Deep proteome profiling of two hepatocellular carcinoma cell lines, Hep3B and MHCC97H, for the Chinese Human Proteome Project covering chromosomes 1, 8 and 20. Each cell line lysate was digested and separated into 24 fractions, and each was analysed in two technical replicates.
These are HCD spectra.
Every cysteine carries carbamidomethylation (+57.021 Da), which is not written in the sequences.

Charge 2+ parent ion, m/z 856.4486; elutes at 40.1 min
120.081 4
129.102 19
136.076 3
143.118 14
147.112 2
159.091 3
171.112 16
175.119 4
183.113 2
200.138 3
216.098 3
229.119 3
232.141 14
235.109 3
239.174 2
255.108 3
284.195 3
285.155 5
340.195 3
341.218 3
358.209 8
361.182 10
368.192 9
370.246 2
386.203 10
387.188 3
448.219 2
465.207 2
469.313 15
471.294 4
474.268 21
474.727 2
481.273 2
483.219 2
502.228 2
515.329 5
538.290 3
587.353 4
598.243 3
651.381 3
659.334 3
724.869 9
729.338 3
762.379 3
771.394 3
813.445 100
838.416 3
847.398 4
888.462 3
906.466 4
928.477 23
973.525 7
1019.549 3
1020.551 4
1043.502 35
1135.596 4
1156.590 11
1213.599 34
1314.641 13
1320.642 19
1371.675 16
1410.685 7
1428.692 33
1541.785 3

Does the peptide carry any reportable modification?
No, nothing to report.

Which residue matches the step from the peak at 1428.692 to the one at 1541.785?
For a gap of 113.093, the match is leucine or isoleucine (L/I), with residue mass 113.084.

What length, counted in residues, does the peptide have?
17 residues in total.

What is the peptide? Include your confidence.
GIIGGTGLDDPEILEGR (99%)

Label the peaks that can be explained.
143.118: a2+
171.112: b2+
175.119: y1+
216.098: internal-GGT
229.119: internal-LD
232.141: y2+
284.195: b3+
341.218: b4+
361.182: y3+
387.188: internal-TGLD
474.268: y4+
481.273: b6-H2O+
538.290: b7-H2O+
587.353: y5+
651.381: b8-H2O+
762.379: y15-H2O++
771.394: y15++
813.445: y7+
928.477: y8+
1043.502: y9+
1156.590: y10+
1213.599: y11+
1314.641: y12+
1371.675: y13+
1410.685: y14-H2O+
1428.692: y14+
1541.785: y15+

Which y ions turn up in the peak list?
y1, y2, y3, y4, y5, y7, y8, y9, y10, y11, y12, y13, y14 and y15.